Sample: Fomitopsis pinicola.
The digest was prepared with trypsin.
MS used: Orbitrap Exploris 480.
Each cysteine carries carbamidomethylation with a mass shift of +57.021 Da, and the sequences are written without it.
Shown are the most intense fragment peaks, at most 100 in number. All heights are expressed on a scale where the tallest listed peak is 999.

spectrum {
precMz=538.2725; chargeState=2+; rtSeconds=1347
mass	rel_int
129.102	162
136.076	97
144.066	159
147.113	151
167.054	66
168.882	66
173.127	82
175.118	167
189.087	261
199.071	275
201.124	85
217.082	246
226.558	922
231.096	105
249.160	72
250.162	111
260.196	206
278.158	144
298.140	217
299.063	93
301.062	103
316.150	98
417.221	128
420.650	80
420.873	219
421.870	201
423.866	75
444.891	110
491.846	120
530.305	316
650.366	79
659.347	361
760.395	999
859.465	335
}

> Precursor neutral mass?
1074.530 Da. Working: subtract the proton mass 1.00728 from the m/z, then multiply by 2.

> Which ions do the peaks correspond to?
y1 +R	175.118
y3 +QN	417.221
y4 +I	530.305
y5 +E	659.347
y6 +T	760.395
y7 +V	859.465
b2 +DT	217.082
b3 +V	316.150
b2-H2O	199.071
b3-H2O	298.140
a2	189.087
internal-TV-CO	173.127
internal-TV	201.124
internal-TE	231.096

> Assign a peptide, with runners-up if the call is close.
1. DTVTEIQNR (0.99)

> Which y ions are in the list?
y1, y3, y4, y5, y6 and y7.

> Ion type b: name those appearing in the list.
b2 and b3.

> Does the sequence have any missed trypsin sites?
Missed cleavages: none.